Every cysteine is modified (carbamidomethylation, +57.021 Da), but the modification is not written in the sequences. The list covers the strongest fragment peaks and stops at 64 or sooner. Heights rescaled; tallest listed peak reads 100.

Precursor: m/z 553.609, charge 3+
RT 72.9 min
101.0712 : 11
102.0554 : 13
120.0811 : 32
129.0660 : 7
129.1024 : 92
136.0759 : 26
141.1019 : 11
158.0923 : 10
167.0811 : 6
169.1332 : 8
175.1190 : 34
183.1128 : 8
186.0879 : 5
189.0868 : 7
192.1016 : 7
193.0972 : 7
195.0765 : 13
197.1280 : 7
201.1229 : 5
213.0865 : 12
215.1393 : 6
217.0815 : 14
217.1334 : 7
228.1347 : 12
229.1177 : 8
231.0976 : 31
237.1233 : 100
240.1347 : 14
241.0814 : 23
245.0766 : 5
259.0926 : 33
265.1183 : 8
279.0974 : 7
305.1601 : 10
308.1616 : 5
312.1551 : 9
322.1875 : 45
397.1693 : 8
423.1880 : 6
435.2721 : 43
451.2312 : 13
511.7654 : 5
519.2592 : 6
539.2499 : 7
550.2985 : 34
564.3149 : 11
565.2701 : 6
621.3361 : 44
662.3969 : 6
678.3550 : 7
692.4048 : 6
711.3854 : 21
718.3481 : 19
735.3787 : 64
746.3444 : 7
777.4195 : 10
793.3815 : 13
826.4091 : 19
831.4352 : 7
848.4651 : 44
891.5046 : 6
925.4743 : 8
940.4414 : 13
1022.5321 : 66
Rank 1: TYDEKPVDFLEFR
Probability: 99%
Not ruled out: nothing close
Formula: C77H111N17O24; Calculated monoisotopic mass: 1657.7988 Da; Explained intensity: 38%; Bond coverage: 9 of 12; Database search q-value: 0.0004; Measured neutral mass: 1657.805 Da; Order taken from the database: T1-Y2, D3-K5
Annotation:
101.0712 : 11 [?]
102.0554 : 13 [imm(E)]
120.0811 : 32 [imm(F)]
129.0660 : 7 [?]
129.1024 : 92 [?]
136.0759 : 26 [imm(Y)]
141.1019 : 11 [?]
158.0923 : 10 [y1-NH3+]
167.0811 : 6 [?]
169.1332 : 8 [?]
175.1190 : 34 [y1+]
183.1128 : 8 [?]
186.0879 : 5 [?]
189.0868 : 7 [?]
192.1016 : 7 [?]
193.0972 : 7 [?]
195.0765 : 13 [?]
197.1280 : 7 [?]
201.1229 : 5 [?]
213.0865 : 12 [?]
215.1393 : 6 [?]
217.0815 : 14 [?]
217.1334 : 7 [?]
228.1347 : 12 [?]
229.1177 : 8 [?]
231.0976 : 31 [?]
237.1233 : 100 [a2+]
240.1347 : 14 [?]
241.0814 : 23 [?]
245.0766 : 5 [?]
259.0926 : 33 [?]
265.1183 : 8 [b2+]
279.0974 : 7 [?]
305.1601 : 10 [y2-NH3+]
308.1616 : 5 [?]
312.1551 : 9 [PVD internal]
322.1875 : 45 [y2+]
397.1693 : 8 [?]
423.1880 : 6 [?]
435.2721 : 43 [?]
451.2312 : 13 [y3+]
511.7654 : 5 [y8++]
519.2592 : 6 [?]
539.2499 : 7 [b9-H2O++]
550.2985 : 34 [?]
564.3149 : 11 [y4+]
565.2701 : 6 [?]
621.3361 : 44 [?]
662.3969 : 6 [?]
678.3550 : 7 [?]
692.4048 : 6 [?]
711.3854 : 21 [y5+]
718.3481 : 19 [?]
735.3787 : 64 [?]
746.3444 : 7 [?]
777.4195 : 10 [?]
793.3815 : 13 [?]
826.4091 : 19 [y6+]
831.4352 : 7 [?]
848.4651 : 44 [?]
891.5046 : 6 [?]
925.4743 : 8 [y7+]
940.4414 : 13 [?]
1022.5321 : 66 [y8+]

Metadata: The sample under study is from Homo sapiens. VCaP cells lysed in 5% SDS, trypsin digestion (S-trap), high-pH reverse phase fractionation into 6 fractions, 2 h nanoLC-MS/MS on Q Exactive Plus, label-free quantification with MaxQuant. Experimental condition: strain: VCaP; material: prostate cancer cell line. Peptides were generated by digestion with trypsin. Tandem mass spectra were obtained on Q Exactive Plus by means of HCD fragmentation.